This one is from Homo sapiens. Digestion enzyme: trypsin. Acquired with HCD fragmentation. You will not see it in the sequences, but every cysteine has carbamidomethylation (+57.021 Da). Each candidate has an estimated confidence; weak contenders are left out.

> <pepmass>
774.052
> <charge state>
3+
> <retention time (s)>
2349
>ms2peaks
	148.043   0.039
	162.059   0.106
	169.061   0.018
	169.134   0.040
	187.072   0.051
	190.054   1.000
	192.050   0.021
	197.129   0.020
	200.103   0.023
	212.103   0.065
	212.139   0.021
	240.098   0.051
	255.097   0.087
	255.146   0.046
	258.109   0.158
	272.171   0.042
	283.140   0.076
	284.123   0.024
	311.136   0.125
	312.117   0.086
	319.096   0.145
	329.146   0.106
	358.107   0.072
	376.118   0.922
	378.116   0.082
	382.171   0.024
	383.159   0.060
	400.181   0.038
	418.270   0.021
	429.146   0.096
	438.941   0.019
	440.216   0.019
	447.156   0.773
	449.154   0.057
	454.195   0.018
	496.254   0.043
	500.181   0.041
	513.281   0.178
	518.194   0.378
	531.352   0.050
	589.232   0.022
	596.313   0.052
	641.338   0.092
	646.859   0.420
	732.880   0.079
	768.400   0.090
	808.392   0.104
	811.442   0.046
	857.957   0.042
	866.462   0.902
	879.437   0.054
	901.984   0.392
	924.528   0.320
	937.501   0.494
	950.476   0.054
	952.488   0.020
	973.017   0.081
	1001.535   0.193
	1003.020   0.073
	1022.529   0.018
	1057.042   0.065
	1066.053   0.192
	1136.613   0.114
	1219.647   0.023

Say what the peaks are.
272.171 y2 +PR, 513.281 y5 +PGS, 641.338 y7 +GA, 811.442 y9 +GL, 924.528 y10 +L, 1136.613 y12 +PD, 646.859 y13^2+ +R, 732.880 y15^2+ +GD, 768.400 y16^2+ +A, 866.462 y18^2+ +PV, 901.984 y19^2+ +A, 937.501 y20^2+ +A, 973.017 y21^2+ +A, 1001.535 y22^2+ +G, 1066.053 y23^2+ +E, 190.054 b1 +[+42.0106]-M[+15.9949], 319.096 b2 +E, 376.118 b3 +G, 447.156 b4 +A, 518.194 b5 +A, 589.232 b6 +A, 255.146 y2-17, 200.103 y4-17^2+, 496.254 y5-17, 1022.529 y11-17, 857.957 y18-17^2+, 1057.042 y23-18^2+, 255.097 b2-64, 358.107 b3-18, 383.159 b4-64, 429.146 b4-18, 454.195 b5-64, 500.181 b5-18, 162.059 a1, 169.061 internal EG-18, 169.134 internal PV-28, 187.072 internal EG, 197.129 internal PV, 240.098 internal EGA-18, 258.109 internal EGA, 283.140 internal GAPG, 329.146 internal EGAA, 440.216 internal PVAGD, 596.313 internal PVAGDR

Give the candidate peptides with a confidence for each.
1) [+42.0106]-M[+15.9949]EGAAAPVAGDRPDLGLGAPGSPR (firm)

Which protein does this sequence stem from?
NUAK family SNF1-like kinase 1 (NUAK1, O60285), residues 1 to 24.

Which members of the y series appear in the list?
y2, y5, y7, y9, y10, y12, y13, y15, y16, y18, y19, y20, y21, y22 and y23.